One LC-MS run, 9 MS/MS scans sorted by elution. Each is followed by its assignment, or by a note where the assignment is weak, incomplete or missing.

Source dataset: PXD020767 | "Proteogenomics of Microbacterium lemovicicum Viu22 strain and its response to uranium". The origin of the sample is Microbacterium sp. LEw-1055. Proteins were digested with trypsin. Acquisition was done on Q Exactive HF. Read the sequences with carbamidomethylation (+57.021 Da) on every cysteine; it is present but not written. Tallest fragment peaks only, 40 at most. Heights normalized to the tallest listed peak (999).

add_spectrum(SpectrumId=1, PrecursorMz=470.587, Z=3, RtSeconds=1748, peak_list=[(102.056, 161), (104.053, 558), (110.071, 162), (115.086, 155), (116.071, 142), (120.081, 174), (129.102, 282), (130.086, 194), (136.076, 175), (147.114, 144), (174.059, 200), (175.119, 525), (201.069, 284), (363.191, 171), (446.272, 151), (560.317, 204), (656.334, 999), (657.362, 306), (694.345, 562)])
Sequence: LSRPSDPPNLSAR - very likely, 90%
Formula: C59H100N20O20; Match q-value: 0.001; Order not shown by the fragments: L1-D6, L10-A12
Interpreted peaks: 175.119: y1, 446.272: y4, 560.317: y5, 656.334: b6, 657.362: y6

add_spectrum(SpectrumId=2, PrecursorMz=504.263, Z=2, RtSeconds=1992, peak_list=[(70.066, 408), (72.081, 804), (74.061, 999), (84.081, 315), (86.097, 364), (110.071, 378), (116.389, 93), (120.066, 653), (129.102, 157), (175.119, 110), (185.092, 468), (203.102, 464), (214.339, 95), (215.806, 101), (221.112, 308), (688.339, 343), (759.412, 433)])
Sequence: LRTEMGVTT - very likely, 90%
Formula: C41H74N12O15S; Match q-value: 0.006; Order not shown by the fragments: L1-G6
Interpreted peaks: 72.081: V immonium, 74.061: T immonium, 86.097: L/I immonium, 120.066: y1, 203.102: y2-H2O, 221.112: y2, 688.339: b6

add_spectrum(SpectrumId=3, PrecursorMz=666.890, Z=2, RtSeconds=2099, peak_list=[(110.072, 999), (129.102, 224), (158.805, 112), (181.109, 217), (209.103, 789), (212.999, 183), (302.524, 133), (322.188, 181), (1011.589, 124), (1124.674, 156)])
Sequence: HALVVTRPAVAGAA - toss-up, 60%
Interpreted peaks: 110.072: H immonium, 181.109: a2, 209.103: b2, 322.188: b3, 1011.589: y11, 1124.674: y12

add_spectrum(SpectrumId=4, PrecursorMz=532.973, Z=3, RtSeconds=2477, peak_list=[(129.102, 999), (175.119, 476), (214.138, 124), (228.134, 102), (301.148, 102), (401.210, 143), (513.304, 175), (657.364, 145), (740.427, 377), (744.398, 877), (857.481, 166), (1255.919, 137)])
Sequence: KGDLVQVISGAKPER - near certain, 99%
Formula: C69H121N21O22; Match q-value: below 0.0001; From protein: Large ribosomal subunit protein uL24 (rplX, A0A2K2XRT7); Order not shown by the fragments: K1-D3, L4-V5, Q6-V7, G10-K12, P13-E14
Interpreted peaks: 175.119: y1, 228.134: int. VQ, 301.148: b3, 401.210: y3, 513.304: b5, 657.364: y6, 740.427: b7, 744.398: y7, 857.481: y8

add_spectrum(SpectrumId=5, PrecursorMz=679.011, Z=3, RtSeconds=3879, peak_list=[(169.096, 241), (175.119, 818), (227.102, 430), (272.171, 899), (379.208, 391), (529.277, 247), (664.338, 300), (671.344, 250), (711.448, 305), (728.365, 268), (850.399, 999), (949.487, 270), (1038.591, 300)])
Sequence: RIGSDAAGTVSAVGEGVEGFR - very likely, 90%
Formula: C85H139N27O31; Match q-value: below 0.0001; Order not shown by the fragments: R1-D5, T9-V13, G14-E15, G16-E18, G19-F20
Interpreted peaks: 175.119: y1, 379.208: y3, 529.277: b5, 664.338: y6, 671.344: b7, 728.365: b8, 850.399: y8

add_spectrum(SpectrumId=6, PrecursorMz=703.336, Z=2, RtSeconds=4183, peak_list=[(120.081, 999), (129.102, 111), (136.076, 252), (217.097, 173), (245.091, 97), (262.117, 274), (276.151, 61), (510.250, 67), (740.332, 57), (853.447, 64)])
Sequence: FNYGAITEYAEK - very likely, 90%
Formula: C65H92N14O21; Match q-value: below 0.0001; Order not shown by the fragments: F1-N2, Y3-A5, T7-E8, Y9-A10, E11-K12
Interpreted peaks: 120.081: F immonium, 129.102: y1-H2O, 136.076: Y immonium, 245.091: b2-NH3, 262.117: b2, 276.151: y2, 510.250: y4, 740.332: y6, 853.447: y7

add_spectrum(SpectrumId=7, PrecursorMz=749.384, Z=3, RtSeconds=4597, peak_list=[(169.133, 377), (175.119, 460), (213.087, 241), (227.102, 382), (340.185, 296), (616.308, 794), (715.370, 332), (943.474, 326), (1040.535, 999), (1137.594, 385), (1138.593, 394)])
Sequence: GGSTALAPDPELPPVEVPQSER - very likely, 90%
Formula: C97H156N26O35; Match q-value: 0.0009; Order not shown by the fragments: G1-L12, V15-E16, P18-E21
Interpreted peaks: 175.119: y1, 213.087: int. PD, 227.102: int. PE, 340.185: int. PEL, 616.308: y5, 715.370: y6, 943.474: y8, 1040.535: y9, 1137.594: y10, 1138.593: y10 isotope

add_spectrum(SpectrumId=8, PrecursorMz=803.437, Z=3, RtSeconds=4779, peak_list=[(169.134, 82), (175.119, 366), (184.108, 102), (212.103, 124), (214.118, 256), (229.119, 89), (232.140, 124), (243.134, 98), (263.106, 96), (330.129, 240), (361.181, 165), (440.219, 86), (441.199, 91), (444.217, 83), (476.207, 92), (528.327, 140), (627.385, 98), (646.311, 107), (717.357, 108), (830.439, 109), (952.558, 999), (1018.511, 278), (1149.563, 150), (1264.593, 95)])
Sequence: AAAAQQAGVFDAEIIPVEVPQKR - toss-up, 60%
Interpreted peaks: 175.119: y1, 214.118: b3, 229.119: int. VE, 243.134: int. EI, 528.327: y4, 952.558: y8
Another precursor seems to contribute: QTLDMSTLAGIDEGR, 2+, precursor 803.89. Ions: 232.140: y2, 361.181: y3, 476.207: y4, 717.357: y7, 830.439: y8, 1018.511: y10, 1149.563: y11

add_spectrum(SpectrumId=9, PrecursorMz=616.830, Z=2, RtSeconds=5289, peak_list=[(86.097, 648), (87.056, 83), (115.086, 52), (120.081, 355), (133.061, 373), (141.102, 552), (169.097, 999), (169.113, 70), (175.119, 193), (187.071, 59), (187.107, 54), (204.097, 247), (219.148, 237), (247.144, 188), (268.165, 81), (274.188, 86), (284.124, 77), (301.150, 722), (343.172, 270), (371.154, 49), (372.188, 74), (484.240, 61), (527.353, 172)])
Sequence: FVIDTATLAPAN - very likely, 90%
Formula: C56H89N13O18; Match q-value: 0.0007; Order not shown by the fragments: F1-V2, I3-L8
Interpreted peaks: 86.097: L/I immonium, 87.056: N immonium, 120.081: F immonium, 133.061: y1, 141.102: int. AP-CO, 169.097: int. AP, 187.071: y2-NH3, 204.097: y2, 219.148: a2, 247.144: b2, 284.124: y3-NH3, 301.150: y3, 372.188: y4